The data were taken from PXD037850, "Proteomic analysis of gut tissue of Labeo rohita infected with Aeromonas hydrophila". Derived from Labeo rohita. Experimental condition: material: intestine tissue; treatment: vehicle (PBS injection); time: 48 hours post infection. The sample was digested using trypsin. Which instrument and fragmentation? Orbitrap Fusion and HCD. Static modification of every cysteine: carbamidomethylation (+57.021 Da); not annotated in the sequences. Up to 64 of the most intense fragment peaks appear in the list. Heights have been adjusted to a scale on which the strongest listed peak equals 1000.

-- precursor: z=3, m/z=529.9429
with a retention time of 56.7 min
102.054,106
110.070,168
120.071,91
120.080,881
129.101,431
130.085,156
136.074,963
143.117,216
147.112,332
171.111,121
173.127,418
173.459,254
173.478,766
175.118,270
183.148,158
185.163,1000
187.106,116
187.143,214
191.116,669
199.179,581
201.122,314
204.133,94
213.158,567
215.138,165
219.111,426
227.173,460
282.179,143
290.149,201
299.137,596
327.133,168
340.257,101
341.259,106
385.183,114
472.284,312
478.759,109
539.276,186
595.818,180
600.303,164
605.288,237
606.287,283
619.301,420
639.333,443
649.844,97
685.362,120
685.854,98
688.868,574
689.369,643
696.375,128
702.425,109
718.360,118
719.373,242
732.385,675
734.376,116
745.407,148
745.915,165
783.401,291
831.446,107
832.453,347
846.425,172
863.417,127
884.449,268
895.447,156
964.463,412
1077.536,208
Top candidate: AFAVDSLTSSHPLSR, firm
PTMs: none
Molecular formula: C69H110N20O23
Calculated mass: 1586.8053 Da
Precursor mass error: +1.0 ppm
Share of listed intensity explained: 21%
Cleavages seen: 8 of 14
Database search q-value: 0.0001
Order not shown by the fragments: A1-F2, D5-L7, S10-H11, P12-S14
Peak annotations: 110.070 H immonium, 120.080 F immonium, 175.118 y1, 191.116 a2, 219.111 b2, 290.149 b3, 472.284 y4, 600.303 y11++, 649.844 y12++, 685.362 y13++, 696.375 y6, 783.401 y7, 884.449 y8